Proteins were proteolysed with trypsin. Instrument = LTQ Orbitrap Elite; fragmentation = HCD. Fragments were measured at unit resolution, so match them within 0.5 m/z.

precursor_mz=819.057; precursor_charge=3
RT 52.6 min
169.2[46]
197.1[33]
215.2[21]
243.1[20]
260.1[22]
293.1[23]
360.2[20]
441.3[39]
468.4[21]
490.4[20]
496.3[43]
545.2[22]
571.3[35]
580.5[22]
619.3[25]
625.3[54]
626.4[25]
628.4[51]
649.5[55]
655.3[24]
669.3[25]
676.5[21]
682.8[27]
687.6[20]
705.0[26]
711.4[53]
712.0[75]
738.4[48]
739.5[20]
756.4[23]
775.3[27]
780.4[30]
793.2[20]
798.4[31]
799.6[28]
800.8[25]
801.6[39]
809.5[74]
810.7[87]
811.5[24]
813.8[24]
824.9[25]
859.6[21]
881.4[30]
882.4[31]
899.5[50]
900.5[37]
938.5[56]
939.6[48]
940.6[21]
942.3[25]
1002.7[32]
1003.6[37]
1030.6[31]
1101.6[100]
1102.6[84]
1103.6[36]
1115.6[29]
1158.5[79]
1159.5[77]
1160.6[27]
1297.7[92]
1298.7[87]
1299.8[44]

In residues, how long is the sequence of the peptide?
A total of 21 residues.

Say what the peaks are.
496.3 = y4, 625.3 = y5, 738.4 = y6, 809.5 = y7, 938.5 = y8, 1101.6 = y9, 1297.7 = y11, 649.5 = y11++, 798.4 = b7, 899.5 = b8, 1030.6 = b9, 1158.5 = b10, 628.4 = b11++, 859.6 = b15++, 780.4 = b7-H2O, 881.4 = b8-H2O, 619.3 = b11-H2O++, 626.4 = y5 iso1, 739.5 = y6 iso1, 900.5 = b8 iso1, 1102.6 = y9 iso1, 1298.7 = y11 iso1

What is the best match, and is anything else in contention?
THIGPYETMQPVYEAIESYAR
How sure: 98%

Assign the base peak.
Ion y9 is the peak at m/z 1101.6: the last 9 residues (YEAIESYAR), charge 1+.

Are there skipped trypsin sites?
Zero missed sites.